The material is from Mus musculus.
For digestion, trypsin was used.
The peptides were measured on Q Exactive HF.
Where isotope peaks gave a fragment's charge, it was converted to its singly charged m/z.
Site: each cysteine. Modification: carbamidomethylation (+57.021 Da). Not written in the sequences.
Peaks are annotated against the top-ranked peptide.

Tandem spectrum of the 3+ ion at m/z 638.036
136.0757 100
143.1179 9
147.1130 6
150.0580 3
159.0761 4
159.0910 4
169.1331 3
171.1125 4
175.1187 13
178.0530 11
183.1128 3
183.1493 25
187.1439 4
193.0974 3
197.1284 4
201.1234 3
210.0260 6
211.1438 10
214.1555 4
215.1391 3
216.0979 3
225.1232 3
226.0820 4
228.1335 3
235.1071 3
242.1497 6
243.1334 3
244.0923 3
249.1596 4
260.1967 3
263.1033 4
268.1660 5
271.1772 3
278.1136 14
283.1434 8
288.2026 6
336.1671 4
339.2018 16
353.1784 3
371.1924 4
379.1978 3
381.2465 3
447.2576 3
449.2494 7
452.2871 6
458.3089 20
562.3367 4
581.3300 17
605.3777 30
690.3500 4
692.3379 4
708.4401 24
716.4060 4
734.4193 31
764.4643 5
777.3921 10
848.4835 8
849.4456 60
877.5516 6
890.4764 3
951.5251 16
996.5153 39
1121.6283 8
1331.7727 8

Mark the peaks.
y_1 +K: 147.1130
y_2 +L: 260.1967
y_3²⁺ +L: 187.1439
y_6 +PTH: 708.4401
y_8 +NE: 951.5251
y_10 +GI: 1121.6283
y_12 +PL: 1331.7727
b_2 +PI: 211.1438
b_3 +Q: 339.2018
b_4 +L: 452.2871
b_5 +E: 581.3300
b_8 +PLG: 848.4835
a_2: 183.1493
internal PLG: 268.1660
internal PTH: 336.1671
internal QLE: 371.1924
internal PLGI: 381.2465
internal PTHL: 449.2494
internal PTHLL: 562.3367

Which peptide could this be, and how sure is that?
PIQLEPLGINEPTHLLK, confident, 99%

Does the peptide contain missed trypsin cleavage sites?
Count: 0.

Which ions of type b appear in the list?
b2, b3, b4, b5 and b8.